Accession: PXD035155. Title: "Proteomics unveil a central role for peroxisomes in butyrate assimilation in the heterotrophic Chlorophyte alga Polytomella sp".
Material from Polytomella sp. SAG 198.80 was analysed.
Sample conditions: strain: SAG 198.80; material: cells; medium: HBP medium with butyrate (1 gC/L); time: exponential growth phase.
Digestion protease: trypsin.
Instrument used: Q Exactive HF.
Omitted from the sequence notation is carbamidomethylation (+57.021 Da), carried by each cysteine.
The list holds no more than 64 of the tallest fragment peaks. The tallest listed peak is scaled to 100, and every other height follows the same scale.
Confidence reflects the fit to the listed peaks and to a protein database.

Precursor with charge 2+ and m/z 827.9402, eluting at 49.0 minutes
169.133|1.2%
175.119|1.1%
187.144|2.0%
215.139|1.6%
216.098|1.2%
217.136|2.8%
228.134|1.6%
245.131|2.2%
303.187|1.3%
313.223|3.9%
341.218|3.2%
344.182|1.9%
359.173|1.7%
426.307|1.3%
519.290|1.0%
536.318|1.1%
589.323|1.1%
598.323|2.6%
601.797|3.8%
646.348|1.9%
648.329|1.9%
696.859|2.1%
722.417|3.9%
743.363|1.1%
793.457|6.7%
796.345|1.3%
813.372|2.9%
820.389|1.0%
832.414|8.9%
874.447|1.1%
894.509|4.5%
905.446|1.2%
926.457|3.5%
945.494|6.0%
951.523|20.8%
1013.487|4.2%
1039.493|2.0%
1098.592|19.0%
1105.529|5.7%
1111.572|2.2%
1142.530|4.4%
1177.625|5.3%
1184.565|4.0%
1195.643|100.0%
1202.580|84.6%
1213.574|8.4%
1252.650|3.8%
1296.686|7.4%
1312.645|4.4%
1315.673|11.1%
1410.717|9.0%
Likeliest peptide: LMNTPFGTASVTIFR - fairly confident
Mass error: +6.6 ppm | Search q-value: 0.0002 | Measured neutral mass: 1653.866 Da | Order taken from the database: L1-M2, S10-V11, T12-F14
Annotation: 175.12: y1, 536.32: y4, 722.42: y6, 793.46: y7, 894.51: y8, 951.52: y9, 1098.59: y10, 1195.64: y11, 598.32: y11++, 1296.69: y12, 1410.72: y13, 245.13: b2, 359.17: b3, 519.29: y4-NH3, 1177.63: y11-H2O, 589.32: y11-H2O++, 696.86: y13-H2O++, 743.36: b7-H2O, 1202.58: b12-H2O, 1315.67: b13-H2O, 217.14: a2, 187.14: int TI-CO, 215.14: int TI, 216.10: int NT
Probable co-eluting peptide: GLGIIPCIGETLEQR, charge 2, m/z 828.44; its peaks: 228.13: b3, 341.22: b4, 646.35: y5, 832.41: y7, 945.49: y8, 1105.53: y9, 1111.57: b11